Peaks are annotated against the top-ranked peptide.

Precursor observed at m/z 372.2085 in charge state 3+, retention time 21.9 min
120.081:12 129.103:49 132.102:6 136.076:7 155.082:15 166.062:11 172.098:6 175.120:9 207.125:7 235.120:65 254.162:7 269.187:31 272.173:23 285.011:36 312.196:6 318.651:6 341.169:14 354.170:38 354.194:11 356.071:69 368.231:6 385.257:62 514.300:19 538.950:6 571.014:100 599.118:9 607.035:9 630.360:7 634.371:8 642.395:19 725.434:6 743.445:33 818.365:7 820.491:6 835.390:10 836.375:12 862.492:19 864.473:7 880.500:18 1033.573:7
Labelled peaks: b2 (235.12) | y3 (385.26) | b3-H2O (354.17) | y6 (743.45) | y7-H2O (862.49) | y4 (514.30) | y5 (642.40) | y7 (880.50) | a2 (207.13) | y1 (132.10) | y3-NH3 (368.23) | y6-H2O (725.43)
Leading candidate: HPHTKEPRL, 0.99
Modified residues: none | Protein match: AMSH-like protease (STAMBPL1, Q96FJ0) | Protein's organism: Homo sapiens | Measured neutral mass: 1113.604 Da

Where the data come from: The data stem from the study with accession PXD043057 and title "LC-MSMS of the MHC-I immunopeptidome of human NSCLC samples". Species: Homo sapiens. Sample details: material: lung tumor tissue; clinical group: non-small cell lung carcinoma; extract: MHC class I immunoprecipitation (W6/32), eluted peptides. Enzyme: none (no digestion step). Measurements were performed with orbitrap as the instrument.